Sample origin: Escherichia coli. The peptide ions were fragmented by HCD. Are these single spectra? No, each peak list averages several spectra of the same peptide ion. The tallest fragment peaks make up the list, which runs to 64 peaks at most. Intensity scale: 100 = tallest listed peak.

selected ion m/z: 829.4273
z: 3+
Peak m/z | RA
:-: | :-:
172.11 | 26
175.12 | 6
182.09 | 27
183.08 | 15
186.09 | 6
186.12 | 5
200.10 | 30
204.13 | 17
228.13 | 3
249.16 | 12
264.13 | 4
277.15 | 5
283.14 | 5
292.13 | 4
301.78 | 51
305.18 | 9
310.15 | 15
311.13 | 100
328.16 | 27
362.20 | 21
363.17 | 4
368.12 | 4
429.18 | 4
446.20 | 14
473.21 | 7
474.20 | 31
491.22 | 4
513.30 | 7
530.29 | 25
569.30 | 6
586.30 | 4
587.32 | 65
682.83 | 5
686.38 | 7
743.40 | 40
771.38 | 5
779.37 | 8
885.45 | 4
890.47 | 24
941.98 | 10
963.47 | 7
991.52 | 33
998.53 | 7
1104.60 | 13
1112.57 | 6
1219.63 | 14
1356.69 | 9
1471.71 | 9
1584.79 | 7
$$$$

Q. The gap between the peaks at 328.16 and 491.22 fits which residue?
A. The separation is 163.06, consistent with tyrosine (Y) at residue mass 163.06.

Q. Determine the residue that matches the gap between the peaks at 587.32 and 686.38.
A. gap=99.06; residue=valine (V); residue mass=99.07

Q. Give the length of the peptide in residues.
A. It contains 24 residues.

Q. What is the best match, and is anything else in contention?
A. QAQYIANILDHDITFGVGPAGTGK (prob. 0.99)

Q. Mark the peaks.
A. 311.13 -> b3-NH3; 587.32 -> y7; 743.40 -> y9; 991.52 -> y11; 474.20 -> b4-NH3; 200.10 -> b2; 328.16 -> b3; 182.09 -> b2-H2O; 172.11 -> a2; 530.29 -> y6; 890.47 -> y10; 362.20 -> y4; 204.13 -> y2; 183.08 -> b2-NH3; 310.15 -> b3-H2O; 1219.63 -> y13; 1104.60 -> y12; 249.16 -> YI-CO internal; 941.98 -> y19 2+; 1471.71 -> y15; 305.18 -> y3; 1356.69 -> y14; 1584.79 -> y16; 686.38 -> y8; 473.21 -> b4-H2O; 998.53 -> y20 2+; 186.09 -> AN internal; 1112.57 -> b10-H2O; 569.30 -> y7-H2O; 186.12 -> y2-H2O; 283.14 -> GPAG internal; 771.38 -> b7-H2O; 277.15 -> YI internal; 682.83 -> b12-H2O 2+; 264.13 -> QY-CO internal; 292.13 -> QY internal; 368.12 -> DHD internal; 586.30 -> b5-H2O; 491.22 -> b4; 885.45 -> b8-NH3; 363.17 -> AQY internal; 228.13 -> NI internal

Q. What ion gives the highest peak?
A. Ion b3-NH3 is the peak at m/z 311.13: the first 3 residues (QAQ), charge 1+ after loss of ammonia.

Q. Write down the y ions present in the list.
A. y2, y3, y4, y6, y7, y8, y9, y10, y11, y12, y13, y14, y15, y16, y19 and y20.

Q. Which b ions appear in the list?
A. b2, b3 and b4.

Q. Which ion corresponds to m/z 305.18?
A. The identity of the m/z 305.18 peak is y3: the last 3 residues (TGK), charge 1+.